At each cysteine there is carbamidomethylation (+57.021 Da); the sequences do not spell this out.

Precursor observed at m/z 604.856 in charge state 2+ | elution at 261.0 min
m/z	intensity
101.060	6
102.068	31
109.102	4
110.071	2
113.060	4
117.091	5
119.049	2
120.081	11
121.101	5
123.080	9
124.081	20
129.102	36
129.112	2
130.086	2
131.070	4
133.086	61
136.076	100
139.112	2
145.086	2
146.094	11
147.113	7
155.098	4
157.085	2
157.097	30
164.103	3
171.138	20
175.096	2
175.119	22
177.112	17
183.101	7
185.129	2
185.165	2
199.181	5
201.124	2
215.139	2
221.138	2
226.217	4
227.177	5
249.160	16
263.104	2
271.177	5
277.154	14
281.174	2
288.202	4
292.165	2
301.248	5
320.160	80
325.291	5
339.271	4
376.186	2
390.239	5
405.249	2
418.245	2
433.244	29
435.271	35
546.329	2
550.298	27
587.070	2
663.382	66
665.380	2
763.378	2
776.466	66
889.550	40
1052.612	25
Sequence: (+43.01)-LYLILDFLR (99%)
Modifications: carbamylation on the N-terminus
Monoisotopic mass: 1207.6965 Da
Explained intensity: 70%
Neutral mass: 1207.697 Da
Stretches of unproven order: none
Peak labels:
mz,ion
120.081,Imm-F
129.102,a1
136.076,Imm-Y
157.097,b1
175.119,y1
199.181,internal LI-CO
227.177,internal LI
249.160,internal YL-CO
263.104,internal DF
271.177,y2-NH3
277.154,internal YL
288.202,y2
292.165,a2
320.160,b2
376.186,internal LDF
390.239,internal YLI
405.249,a3
418.245,y3-NH3
433.244,b3
435.271,y3
546.329,b4
550.298,y4
663.382,y5
776.466,y6
889.550,y7
1052.612,y8

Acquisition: The specimen is from Homo sapiens. Sample details: material: cell line; strain: KURAMOCHI. Protease for the digest: trypsin. The experiment used HCD for fragmentation.